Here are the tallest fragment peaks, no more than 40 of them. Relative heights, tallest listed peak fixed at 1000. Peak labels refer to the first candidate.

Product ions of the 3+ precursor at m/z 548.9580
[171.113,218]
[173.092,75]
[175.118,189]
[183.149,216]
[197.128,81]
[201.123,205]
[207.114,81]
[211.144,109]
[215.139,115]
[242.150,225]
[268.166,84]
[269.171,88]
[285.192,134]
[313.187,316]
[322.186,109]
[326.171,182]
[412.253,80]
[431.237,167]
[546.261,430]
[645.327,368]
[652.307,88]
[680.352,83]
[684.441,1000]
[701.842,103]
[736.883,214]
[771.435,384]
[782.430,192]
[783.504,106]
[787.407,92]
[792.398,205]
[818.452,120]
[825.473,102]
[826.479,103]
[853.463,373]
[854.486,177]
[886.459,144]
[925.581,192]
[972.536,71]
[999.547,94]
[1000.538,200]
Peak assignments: 173.09 is b2; 175.12 is y1; 268.17 is b3-18; 431.24 is y3; 546.26 is y4; 645.33 is y5; 680.35 is y11^2+; 736.88 is y12^2+; 782.43 is b7; 787.41 is y13^2+; 792.40 is y6; 825.47 is a8; 826.48 is a8 M+1; 853.46 is b8; 972.54 is a9; 1000.54 is b9
Peptide call: ATIRPWGAFVDQQR
P(correct): 0.99
Runners-up: none in contention
PTMs: none | Precursor mass error: -0.6 ppm | Share of listed intensity explained: 39% | Bonds covered: 9 of 13 | Protein: PRA1 family protein (Rabac1, A0A8C2MSJ7) | Precursor neutral mass: 1643.852 Da
Likely co-fragmented peptide: VAAAVPVIISR (2+, m/z 548.35): 171.11 is b2; 242.15 is b3; 313.19 is b4; 412.25 is b5; 684.44 is y6; 783.50 is y7; 925.58 is y9

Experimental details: The sample under study is from Cricetulus griseus. The sample: strain: CHO-K1 (monoclonal antibody producing); material: cells; medium: SFM-II; treatment: 37 °C (no shift). Protease used: trypsin. Peptides were fragmented with HCD and the spectra were recorded on Orbitrap Eclipse.